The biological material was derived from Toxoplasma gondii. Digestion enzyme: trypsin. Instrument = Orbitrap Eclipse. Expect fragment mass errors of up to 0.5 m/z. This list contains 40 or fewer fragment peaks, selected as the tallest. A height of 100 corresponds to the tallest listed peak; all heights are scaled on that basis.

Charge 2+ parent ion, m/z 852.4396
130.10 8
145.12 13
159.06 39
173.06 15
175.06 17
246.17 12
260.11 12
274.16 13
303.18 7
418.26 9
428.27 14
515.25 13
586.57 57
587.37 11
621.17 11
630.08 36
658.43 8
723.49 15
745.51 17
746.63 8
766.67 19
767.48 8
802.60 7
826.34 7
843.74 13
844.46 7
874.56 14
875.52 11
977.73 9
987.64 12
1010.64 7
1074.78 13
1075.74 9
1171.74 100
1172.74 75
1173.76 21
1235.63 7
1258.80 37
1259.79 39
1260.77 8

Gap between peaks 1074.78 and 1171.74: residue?
Between the peaks lies a gap of 96.96, matching proline (P), for which the residue mass is 97.05.

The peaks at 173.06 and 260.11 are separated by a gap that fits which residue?
Observed difference: 87.05. Matching residue: serine (S). Residue mass: 87.03.

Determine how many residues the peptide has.
The peptide is 15 residues long.

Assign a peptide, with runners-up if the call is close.
TASWSPSLESQVQKR - 0.99

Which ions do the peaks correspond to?
m/z 175.06: y1
m/z 303.18: y2
m/z 658.43: y5
m/z 745.51: y6
m/z 874.56: y7
m/z 987.64: y8
m/z 1074.78: y9
m/z 1171.74: y10
m/z 586.57: y10^2+
m/z 1258.80: y11
m/z 630.08: y11^2+
m/z 766.67: y13^2+
m/z 173.06: b2
m/z 260.11: b3
m/z 621.17: y11-H2O^2+
m/z 428.27: b4-H2O
m/z 515.25: b5-H2O
m/z 145.12: a2
m/z 418.26: a4
m/z 843.74: parent-H2O^2+
m/z 159.06: W immonium
m/z 746.63: y6 M+1
m/z 1075.74: y9 M+1
m/z 1172.74: y10 M+1

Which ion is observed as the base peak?
m/z: 1171.74 | Ion: y10 | Description: the last 10 residues (PSLESQVQKR), charge 1+

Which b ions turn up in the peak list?
b2 and b3.